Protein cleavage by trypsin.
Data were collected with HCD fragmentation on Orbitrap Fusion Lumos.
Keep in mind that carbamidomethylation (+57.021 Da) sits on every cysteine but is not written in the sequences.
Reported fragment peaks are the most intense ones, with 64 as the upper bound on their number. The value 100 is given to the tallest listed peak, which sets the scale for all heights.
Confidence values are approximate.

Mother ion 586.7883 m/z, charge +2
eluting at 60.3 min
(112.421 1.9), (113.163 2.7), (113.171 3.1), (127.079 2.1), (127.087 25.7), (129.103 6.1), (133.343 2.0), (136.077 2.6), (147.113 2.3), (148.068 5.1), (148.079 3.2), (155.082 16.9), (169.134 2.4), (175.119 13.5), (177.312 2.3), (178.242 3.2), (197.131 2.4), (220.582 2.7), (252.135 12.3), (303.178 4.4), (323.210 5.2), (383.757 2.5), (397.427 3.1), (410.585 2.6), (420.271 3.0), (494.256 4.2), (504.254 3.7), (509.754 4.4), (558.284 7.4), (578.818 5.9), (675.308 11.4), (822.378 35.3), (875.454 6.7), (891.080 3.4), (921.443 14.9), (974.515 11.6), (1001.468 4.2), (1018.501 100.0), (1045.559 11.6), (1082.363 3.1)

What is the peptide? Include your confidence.
GPPVFNEQER (very high, 99%)

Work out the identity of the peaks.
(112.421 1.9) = unassigned, (113.163 2.7) = unassigned, (113.171 3.1) = unassigned, (127.079 2.1) = unassigned, (127.087 25.7) = a2, (129.103 6.1) = unassigned, (133.343 2.0) = unassigned, (136.077 2.6) = unassigned, (147.113 2.3) = unassigned, (148.068 5.1) = unassigned, (148.079 3.2) = unassigned, (155.082 16.9) = b2, (169.134 2.4) = int PV-CO, (175.119 13.5) = y1, (177.312 2.3) = unassigned, (178.242 3.2) = unassigned, (197.131 2.4) = int PV, (220.582 2.7) = unassigned, (252.135 12.3) = b3, (303.178 4.4) = unassigned, (323.210 5.2) = unassigned, (383.757 2.5) = unassigned, (397.427 3.1) = unassigned, (410.585 2.6) = unassigned, (420.271 3.0) = unassigned, (494.256 4.2) = unassigned, (504.254 3.7) = unassigned, (509.754 4.4) = y8++, (558.284 7.4) = y9++, (578.818 5.9) = unassigned, (675.308 11.4) = y5, (822.378 35.3) = y6, (875.454 6.7) = unassigned, (891.080 3.4) = unassigned, (921.443 14.9) = y7, (974.515 11.6) = unassigned, (1001.468 4.2) = y8-NH3, (1018.501 100.0) = y8, (1045.559 11.6) = unassigned, (1082.363 3.1) = unassigned